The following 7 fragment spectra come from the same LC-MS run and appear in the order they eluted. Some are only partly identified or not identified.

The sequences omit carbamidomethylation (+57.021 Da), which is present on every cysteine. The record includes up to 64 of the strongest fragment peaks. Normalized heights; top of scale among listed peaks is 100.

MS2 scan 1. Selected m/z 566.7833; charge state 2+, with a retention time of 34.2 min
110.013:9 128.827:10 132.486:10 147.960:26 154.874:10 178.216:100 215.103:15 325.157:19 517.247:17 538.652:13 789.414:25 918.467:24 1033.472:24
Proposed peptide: VDTQEK(+114.04)NGK, 70% or VDTQEKNGK(+114.04), 20%
The site of the modification is ambiguous.
Annotation, taking the likeliest candidate: b(2) = 215.103, y(8)++ = 517.247, y(7) = 918.467, y(8) = 1033.472

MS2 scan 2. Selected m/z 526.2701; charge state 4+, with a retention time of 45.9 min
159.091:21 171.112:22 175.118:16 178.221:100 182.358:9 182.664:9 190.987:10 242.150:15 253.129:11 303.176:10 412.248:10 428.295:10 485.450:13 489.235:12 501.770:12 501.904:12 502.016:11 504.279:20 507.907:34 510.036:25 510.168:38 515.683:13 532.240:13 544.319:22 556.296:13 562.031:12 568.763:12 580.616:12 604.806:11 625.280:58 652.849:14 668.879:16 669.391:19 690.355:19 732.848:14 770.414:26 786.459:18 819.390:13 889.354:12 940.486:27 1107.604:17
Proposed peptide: VAAQCSHAAVSAYK(+114.04)QIQR, 90%
Bonds covered: 7 of 17
Annotation: b(2) = 171.112, y(1) = 175.118, b(3) = 242.150, y(2) = 303.176, b(10)-H2O++ = 489.235, y(4) = 544.319, b(12)-NH3++ = 568.763, y(5) = 786.459, y(8) = 1107.604

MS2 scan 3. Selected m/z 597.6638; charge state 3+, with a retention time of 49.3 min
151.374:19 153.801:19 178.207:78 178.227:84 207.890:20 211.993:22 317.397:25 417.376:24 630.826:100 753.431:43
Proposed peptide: GVEPSPSPIKPGDIK(+114.04)R, 35% or GVEPSPSPIK(+114.04)PGDIKR, 20%
The site of the modification is ambiguous.
Annotation, taking the likeliest candidate: y(13)++ = 753.431

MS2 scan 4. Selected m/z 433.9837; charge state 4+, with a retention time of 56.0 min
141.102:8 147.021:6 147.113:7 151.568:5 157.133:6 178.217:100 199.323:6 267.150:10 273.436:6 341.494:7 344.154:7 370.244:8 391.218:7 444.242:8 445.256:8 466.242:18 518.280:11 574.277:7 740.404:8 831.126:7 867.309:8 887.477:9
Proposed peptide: GSQALK(+114.04)FFNTHQLK, 90%
Bonds covered: 4 of 13
Annotation: y(1) = 147.113, b(4) = 344.154, y(3)-H2O = 370.244, y(7)++ = 444.242, y(6) = 740.404, y(7) = 887.477

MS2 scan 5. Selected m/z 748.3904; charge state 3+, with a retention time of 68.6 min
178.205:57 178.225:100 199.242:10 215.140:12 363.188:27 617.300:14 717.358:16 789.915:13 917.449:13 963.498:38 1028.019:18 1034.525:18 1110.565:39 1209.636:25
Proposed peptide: AFSK(+114.04)QASTVVFSDTVVVSEK, 60%
Annotation: y(3) = 363.188, b(8)-H2O = 917.449, y(9) = 963.498, b(9) = 1034.525, y(10) = 1110.565, y(11) = 1209.636

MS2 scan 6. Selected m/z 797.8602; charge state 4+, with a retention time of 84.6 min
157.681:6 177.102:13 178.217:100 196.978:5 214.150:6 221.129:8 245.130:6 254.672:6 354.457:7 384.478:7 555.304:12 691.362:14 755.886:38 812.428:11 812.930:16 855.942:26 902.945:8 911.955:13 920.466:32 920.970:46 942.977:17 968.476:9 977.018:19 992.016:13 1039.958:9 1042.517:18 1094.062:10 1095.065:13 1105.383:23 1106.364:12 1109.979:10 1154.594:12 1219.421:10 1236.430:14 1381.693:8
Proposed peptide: ATEDGEEDEEMIESIENLEDLK(+114.04)GHSVR, 90%
Bonds covered: 9 of 26
Annotation: y(5) = 555.304, y(11)++ = 691.362, y(12)++ = 755.886, y(13)++ = 812.428, y(13)++ isotope = 812.930, y(14)++ = 855.942, y(15)-NH3++ = 911.955, y(15)++ = 920.466, y(15)++ isotope = 920.970, y(16)-NH3++ = 968.476, y(16)++ = 977.018, y(17)++ = 1042.517, b(10) = 1105.383, y(9) = 1154.594, b(11) = 1236.430

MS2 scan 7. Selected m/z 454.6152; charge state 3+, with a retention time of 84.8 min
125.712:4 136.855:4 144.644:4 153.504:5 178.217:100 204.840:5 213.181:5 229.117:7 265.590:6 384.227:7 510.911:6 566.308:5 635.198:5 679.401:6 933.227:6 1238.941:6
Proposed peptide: LLLTK(+114.04)IPFFR, 60%
Annotation: y(4) = 566.308, y(5) = 679.401

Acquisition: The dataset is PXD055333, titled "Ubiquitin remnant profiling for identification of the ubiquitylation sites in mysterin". Taxonomy: Homo sapiens. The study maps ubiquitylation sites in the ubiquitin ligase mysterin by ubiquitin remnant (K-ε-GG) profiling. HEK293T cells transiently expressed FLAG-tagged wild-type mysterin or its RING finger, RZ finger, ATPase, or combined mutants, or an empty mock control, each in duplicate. Experimental condition: strain: HEK293T; material: cells; genotype: mysterin ATPase mutant (K2426A/K2775A) overexpression; extract: K-ε-GG ubiquitin remnant peptide enrichment. The peptides result from digestion with trypsin. The spectra come from Orbitrap Fusion Lumos, and fragmentation was by HCD.